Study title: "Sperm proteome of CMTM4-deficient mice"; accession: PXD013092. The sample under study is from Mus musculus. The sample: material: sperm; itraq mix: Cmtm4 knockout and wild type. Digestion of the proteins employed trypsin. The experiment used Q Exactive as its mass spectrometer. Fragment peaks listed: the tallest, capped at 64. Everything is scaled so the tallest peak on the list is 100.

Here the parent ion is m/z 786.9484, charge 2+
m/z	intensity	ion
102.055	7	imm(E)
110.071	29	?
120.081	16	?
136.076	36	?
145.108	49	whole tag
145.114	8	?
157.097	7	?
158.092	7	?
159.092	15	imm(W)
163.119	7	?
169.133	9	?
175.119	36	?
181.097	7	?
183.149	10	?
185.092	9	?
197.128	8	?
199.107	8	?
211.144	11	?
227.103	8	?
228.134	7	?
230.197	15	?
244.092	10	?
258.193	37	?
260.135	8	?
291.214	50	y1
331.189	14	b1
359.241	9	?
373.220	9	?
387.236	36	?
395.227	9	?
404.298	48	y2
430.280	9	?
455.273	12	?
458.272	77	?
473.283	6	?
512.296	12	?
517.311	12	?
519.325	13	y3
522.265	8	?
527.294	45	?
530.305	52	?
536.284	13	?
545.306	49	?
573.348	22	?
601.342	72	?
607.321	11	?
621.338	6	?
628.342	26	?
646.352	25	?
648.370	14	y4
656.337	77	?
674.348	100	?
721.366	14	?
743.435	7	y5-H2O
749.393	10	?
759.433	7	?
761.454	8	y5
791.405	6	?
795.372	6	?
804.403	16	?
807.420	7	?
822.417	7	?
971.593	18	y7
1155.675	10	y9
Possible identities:
1. [iTRAQ4plex]-WSPSPLIEDLK[iTRAQ4plex] [0.99]
Elemental formula: C68[13C]6H117N15[15N]2O20; Calculated mass: 1571.8803 Da; Share of listed intensity explained: 19%; Precursor neutral mass: 1571.882 Da; Order taken from the database: P3-S4, P5-L6